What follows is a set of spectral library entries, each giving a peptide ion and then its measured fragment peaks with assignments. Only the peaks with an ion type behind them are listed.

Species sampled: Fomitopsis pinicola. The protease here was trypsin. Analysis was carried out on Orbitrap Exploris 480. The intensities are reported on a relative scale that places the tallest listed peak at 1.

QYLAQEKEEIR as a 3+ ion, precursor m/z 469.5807
136.075|0.858 = Imm-Y
158.092|0.116 = y1-NH3
175.119|0.431 = y1
200.103|0.313 = internal AQ
264.135|0.210 = a2
274.120|0.168 = b2-H2O
288.202|0.760 = y2
337.697|0.114 = y5++
387.201|0.222 = b3-H2O
388.192|0.152 = b3-NH3
393.207|0.118 = y6-H2O++
417.247|0.342 = y3
457.240|0.412 = y7-H2O++
457.735|0.602 = y7-NH3++
463.576|0.472 = precursor-H2O+++
466.242|0.099 = y7++
501.765|1.000 = y8++
528.280|0.097 = y4-H2O
546.287|0.842 = y4
558.306|0.463 = y9++
586.294|0.166 = b5-H2O
674.384|0.536 = y5
715.335|0.155 = b6-H2O
785.415|0.097 = y6-H2O
803.421|0.760 = y6
931.488|0.162 = y7
1002.513|0.186 = y8
Conf.: very strong

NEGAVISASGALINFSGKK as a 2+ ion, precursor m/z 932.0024
244.094|0.407 = b2
301.115|0.609 = b3
372.151|1.000 = b4
443.227|0.179 = a5
471.221|0.365 = b5
566.336|0.202 = y5
680.366|0.220 = y6
793.458|0.291 = y7
1121.628|0.520 = y11
1279.706|0.986 = y13
1392.793|0.695 = y14
Conf.: very strong

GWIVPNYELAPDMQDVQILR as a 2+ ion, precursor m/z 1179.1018
136.076|0.162 = Imm-Y
175.119|0.089 = y1
212.104|0.205 = internal PN
244.108|1.000 = b2
357.192|0.455 = b3
375.165|0.103 = internal PNY
504.211|0.123 = internal PNYE
617.294|0.128 = internal PNYEL
628.417|0.127 = y5
1002.554|0.143 = y8
1214.616|0.925 = y10
1285.654|0.302 = y11
1398.759|0.192 = y12
1527.794|0.093 = y13
1901.935|0.508 = y16
Conf.: very strong

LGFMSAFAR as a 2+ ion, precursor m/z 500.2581
120.081|1.000 = Imm-F
171.113|0.099 = b2
175.119|0.194 = y1
229.129|0.082 = y2-NH3
318.182|0.081 = b3
464.263|0.110 = y4
551.294|0.431 = y5
682.334|0.359 = y6
829.409|0.130 = y7
886.429|0.459 = y8
Conf.: very strong